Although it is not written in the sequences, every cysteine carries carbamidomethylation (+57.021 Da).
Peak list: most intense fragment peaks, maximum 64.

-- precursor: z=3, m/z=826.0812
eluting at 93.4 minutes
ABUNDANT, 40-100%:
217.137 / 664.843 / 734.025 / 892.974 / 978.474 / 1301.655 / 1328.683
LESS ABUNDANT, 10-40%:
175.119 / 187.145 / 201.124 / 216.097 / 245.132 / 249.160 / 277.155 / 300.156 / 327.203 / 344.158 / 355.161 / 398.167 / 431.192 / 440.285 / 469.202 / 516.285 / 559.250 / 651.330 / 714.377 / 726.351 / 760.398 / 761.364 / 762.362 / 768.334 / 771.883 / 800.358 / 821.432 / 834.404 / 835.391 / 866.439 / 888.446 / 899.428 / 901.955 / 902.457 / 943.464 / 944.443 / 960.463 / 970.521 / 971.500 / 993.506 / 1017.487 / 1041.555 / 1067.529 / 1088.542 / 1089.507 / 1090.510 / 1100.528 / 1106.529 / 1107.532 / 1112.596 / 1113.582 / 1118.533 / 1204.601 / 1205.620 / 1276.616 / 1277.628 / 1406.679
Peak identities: y12 at 1328.683, y12++ at 664.843, y1 at 175.119, y10-H2O at 1100.528, b2 at 216.097, b3 at 344.158, y18++ at 993.506, y15++ at 821.432, y10 at 1118.533, y7 at 760.398, y8 at 888.446, y13++ at 714.377, y14++ at 771.883, y9 at 1017.487
Hits: {"TNQFTGWVDVPLTEQGEAEAKR": "good, 90%"}
Modified residues: none
Monoisotopic mass: 2475.2030 Da
Share of listed intensity explained: 24%
Backbone bonds with an ion: 12 of 21
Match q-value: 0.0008
Residues whose order the peaks leave open: T1-N2, T5-W7, P11-L12, G16-K21

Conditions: Cleaved with trypsin.